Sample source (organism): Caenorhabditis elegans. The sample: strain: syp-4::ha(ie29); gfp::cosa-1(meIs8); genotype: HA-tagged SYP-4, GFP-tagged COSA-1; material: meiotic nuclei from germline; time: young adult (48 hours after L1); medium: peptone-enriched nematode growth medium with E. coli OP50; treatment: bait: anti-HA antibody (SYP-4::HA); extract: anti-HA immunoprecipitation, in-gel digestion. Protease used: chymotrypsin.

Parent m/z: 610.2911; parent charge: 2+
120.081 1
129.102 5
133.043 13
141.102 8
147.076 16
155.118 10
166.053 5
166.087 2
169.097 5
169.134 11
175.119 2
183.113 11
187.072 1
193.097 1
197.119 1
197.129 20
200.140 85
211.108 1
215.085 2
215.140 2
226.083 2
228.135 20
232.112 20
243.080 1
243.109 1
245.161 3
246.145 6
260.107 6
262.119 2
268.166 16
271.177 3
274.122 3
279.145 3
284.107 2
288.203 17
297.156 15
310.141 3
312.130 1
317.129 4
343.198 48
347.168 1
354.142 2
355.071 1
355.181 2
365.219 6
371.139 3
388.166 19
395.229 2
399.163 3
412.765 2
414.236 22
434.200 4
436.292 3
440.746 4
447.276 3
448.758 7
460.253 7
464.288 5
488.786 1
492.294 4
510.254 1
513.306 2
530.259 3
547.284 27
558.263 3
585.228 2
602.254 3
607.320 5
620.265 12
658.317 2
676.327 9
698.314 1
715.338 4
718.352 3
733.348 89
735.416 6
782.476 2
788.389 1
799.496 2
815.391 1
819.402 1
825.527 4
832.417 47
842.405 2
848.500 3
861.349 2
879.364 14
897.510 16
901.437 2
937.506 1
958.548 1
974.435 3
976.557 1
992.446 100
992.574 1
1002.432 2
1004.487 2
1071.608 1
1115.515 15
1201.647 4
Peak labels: 288.20 is y2, 460.25 is y4, 547.28 is y5, 676.33 is y6, 733.35 is y7, 832.42 is y8, 992.45 is y9, 228.14 is b2, 388.17 is b3, 271.18 is y2-NH3, 530.26 is y5-NH3, 658.32 is y6-H2O, 715.34 is y7-H2O, 815.39 is y8-NH3, 974.44 is y9-H2O, 211.11 is b2-NH3, 371.14 is b3-NH3, 200.14 is a2, 187.07 is int GE, 232.11 is int C[Carbamidomethyl]V-CO, 260.11 is int C[Carbamidomethyl]V, 274.12 is int IC[Carbamidomethyl], 317.13 is int C[Carbamidomethyl]VG, 133.04 is imm. C(cam)
Proposed sequence: NIC[Carbamidomethyl]VGESGDRL [firm, 99%]
Modified residues: carbamidomethylation on C3; Chemical formula: C48H82N16O19S; Monoisotopic mass: 1218.5663 Da; Error: +1.1 ppm; Intensity explained: 55%; Precursor neutral mass: 1218.568 Da